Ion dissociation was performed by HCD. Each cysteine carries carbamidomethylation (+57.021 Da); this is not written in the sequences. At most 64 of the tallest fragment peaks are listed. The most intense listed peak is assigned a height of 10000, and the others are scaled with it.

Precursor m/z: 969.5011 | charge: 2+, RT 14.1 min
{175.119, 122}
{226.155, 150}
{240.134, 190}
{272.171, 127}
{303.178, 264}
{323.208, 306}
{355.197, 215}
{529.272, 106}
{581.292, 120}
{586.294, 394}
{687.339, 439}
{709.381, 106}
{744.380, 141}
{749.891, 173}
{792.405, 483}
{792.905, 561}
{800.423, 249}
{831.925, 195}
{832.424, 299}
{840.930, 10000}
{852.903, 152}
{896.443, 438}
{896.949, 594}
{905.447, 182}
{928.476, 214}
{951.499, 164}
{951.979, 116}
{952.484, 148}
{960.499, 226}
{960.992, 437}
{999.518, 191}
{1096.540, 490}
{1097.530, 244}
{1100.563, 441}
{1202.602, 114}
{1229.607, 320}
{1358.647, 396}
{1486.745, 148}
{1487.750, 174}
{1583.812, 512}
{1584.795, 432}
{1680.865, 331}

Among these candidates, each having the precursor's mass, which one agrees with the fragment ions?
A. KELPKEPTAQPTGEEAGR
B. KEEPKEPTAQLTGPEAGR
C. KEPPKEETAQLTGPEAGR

Candidate C, KEPPKEETAQLTGPEAGR. Compare the matched b and y ions: 5 for A, 12 for B and 19 for C.

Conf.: firm, 99%
Fragment assignments: [(175.119, "y1"), (226.155, "internal PK"), (240.134, "b2-H2O"), (303.178, "y3"), (323.208, "internal PPK"), (355.197, "b3"), (529.272, "y5"), (581.292, "internal PPKEE"), (586.294, "y6"), (687.339, "y7"), (709.381, "b6"), (792.405, "y15^2+"), (792.905, "y15^2+ iso1"), (800.423, "y8"), (831.925, "y16-H2O^2+"), (832.424, "y16-NH3^2+"), (840.930, "y16^2+"), (896.443, "y17-H2O^2+"), (896.949, "y17-NH3^2+"), (905.447, "y17^2+"), (928.476, "y9"), (960.499, "p-H2O^2+"), (960.992, "p-NH3^2+"), (999.518, "y10"), (1100.563, "y11"), (1229.607, "y12"), (1358.647, "y13"), (1486.745, "y14"), (1487.750, "y14 iso1"), (1583.812, "y15"), (1680.865, "y16")]